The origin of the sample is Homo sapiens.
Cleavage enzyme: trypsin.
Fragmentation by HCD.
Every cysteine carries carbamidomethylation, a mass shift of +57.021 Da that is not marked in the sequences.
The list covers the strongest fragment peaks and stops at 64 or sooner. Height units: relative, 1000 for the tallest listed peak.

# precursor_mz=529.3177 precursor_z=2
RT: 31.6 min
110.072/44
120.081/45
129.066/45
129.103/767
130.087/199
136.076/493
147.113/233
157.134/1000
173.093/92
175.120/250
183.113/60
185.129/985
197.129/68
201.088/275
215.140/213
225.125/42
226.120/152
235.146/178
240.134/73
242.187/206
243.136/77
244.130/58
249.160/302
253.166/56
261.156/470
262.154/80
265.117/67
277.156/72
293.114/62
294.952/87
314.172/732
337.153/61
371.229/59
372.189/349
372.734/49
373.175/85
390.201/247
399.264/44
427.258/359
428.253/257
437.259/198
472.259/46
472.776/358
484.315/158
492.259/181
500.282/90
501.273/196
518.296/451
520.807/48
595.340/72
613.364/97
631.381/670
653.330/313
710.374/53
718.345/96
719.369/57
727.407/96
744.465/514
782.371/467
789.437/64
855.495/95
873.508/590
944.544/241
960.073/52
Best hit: LAELLKENK, almost certain
Molecular formula: C47H84N12O15; Calculated mass: 1056.6179 Da; Precursor error: +2.8 ppm; Intensity explained: 74%; Bonds covered: 8 of 8; Source protein: Lebercilin (LCA5, Q86VQ0); Protein's organism: Homo sapiens; Observed mass: 1056.621 Da; Residues whose order the peaks leave open: none
Explained peaks:
129.103: y1-H2O+
130.087: y1-NH3+
147.113: y1+
157.134: a2+
173.093: internal AE-CO
185.129: b2+
201.088: internal AE
215.140: internal EL-CO
225.125: internal EL-H2O
242.187: internal LK
243.136: internal EL
244.130: y2-NH3+
261.156: y2+
314.172: b3+
371.229: internal LKE
372.189: y3-H2O+
372.734: y6++
373.175: y3-NH3+
390.201: y3+
399.264: a4+
427.258: b4+
428.253: y7-H2O++
437.259: y7++
472.776: y8++
484.315: internal ELLK
500.282: y4-H2O+
501.273: y4-NH3+
518.296: y4+
520.807: precursor-NH3++
613.364: y5-H2O+
631.381: y5+
744.465: y6+
855.495: y7-H2O+
873.508: y7+
944.544: y8+